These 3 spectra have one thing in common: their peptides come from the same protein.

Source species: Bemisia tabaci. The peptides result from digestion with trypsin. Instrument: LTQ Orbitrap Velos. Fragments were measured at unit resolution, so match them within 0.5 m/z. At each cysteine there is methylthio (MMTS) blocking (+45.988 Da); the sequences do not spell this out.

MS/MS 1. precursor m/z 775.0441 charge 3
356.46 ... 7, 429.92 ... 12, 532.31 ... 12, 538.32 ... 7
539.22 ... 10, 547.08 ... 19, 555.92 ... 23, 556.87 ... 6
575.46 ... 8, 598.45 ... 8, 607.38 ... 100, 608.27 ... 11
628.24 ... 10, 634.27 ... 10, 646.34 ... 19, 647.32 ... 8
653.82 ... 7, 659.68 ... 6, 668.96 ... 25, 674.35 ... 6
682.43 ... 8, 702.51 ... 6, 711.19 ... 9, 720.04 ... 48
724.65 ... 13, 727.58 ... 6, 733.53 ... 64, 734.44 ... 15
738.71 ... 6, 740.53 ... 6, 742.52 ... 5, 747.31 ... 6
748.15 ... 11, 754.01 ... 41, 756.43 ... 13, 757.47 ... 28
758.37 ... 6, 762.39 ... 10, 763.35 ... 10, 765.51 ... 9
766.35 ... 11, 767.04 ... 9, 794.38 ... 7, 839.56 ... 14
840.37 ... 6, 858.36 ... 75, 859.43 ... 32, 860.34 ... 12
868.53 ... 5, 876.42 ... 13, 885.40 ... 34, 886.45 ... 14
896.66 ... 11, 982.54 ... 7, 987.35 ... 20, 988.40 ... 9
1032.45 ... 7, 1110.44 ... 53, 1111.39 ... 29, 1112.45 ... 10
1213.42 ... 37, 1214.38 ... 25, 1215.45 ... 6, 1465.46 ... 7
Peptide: KKEEIQEPQPEEPDNPLM[Oxidation]R (99%)
Fragment ions: y7²⁺ 429.92 | y4 532.31 | b9²⁺ 555.92 | y10²⁺ 607.38 | b5 or y5-H2O 628.24 | y5 646.34 | y5+i 647.32 | b11-H2O²⁺ 659.68 | b11²⁺ 668.96 | y12²⁺ 720.04 | b12²⁺ 733.53 | b6 756.43 | b14²⁺ or y14-H2O²⁺ 839.56 | y7 858.36 | y7+i 859.43 | b7 885.40 | b7+i 886.45 | b15²⁺ 896.66 | b8 982.54 | y8 987.35 | y8+i 988.40 | b9 1110.44 | b9+i 1111.39 | y10 1213.42 | y10+i 1214.38

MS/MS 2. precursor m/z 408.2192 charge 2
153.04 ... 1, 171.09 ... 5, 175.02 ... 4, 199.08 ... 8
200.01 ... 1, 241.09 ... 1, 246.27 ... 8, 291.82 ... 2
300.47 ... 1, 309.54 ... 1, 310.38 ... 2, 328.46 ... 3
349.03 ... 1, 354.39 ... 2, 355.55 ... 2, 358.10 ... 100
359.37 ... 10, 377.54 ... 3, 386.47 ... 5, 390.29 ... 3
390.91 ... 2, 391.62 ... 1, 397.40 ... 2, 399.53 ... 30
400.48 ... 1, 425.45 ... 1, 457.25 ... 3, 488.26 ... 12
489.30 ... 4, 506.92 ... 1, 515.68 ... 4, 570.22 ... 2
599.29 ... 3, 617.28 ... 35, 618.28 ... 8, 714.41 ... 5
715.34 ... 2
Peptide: TPEELAR (90%)
Fragment ions: a2 171.09 | y1 175.02 | b2 199.08 | y2 246.27 | y6²⁺ 358.10 | y3 359.37 | precursor-H2O²⁺ 399.53 | b4 457.25 | y4 488.26 | y4+i 489.30 | y5-H2O 599.29 | y5 617.28 | y5+i 618.28 | y6 714.41 | y6+i 715.34

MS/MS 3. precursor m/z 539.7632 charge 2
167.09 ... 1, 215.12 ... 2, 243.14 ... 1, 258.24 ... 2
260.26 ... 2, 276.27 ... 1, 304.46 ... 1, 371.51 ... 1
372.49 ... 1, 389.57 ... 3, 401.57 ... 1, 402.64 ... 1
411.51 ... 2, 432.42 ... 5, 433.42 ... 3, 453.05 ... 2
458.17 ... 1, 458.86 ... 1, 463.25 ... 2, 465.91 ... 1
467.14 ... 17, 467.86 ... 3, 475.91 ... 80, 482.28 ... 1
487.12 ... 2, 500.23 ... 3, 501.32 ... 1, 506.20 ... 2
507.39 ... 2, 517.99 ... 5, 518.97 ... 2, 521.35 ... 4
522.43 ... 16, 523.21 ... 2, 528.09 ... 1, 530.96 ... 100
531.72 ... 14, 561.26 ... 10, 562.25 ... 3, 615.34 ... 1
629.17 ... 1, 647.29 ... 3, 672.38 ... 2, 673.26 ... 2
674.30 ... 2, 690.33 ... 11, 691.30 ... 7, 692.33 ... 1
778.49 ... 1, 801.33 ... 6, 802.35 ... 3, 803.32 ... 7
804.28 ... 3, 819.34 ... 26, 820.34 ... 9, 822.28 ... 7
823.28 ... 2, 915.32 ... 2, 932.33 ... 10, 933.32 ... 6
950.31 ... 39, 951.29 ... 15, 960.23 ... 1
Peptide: KMEEEREK (99%)
Fragment ions: y2-H2O 258.24 | y7²⁺ 475.91 | b4-H2O 500.23 | precursor-H2O²⁺ 530.96 | y4 561.26 | y4+i 562.25 | b5 647.29 | y5-H2O 672.38 | y5 690.33 | y6-H2O 801.33 | b6 803.32 | b6+i 804.28 | y6 819.34 | y6+i 820.34 | b7 932.33 | y7 950.31 | y7+i 951.29

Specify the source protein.
Complexin (BEMITA_LOCUS13787, A0A9P0ANU6).

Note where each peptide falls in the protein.
KMEEEREK (214-221), KKEEIQEPQPEEPDNPLMR (234-252), TPEELAR (256-262).

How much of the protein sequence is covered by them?
Residue count: 34 covered of 297 total (11%).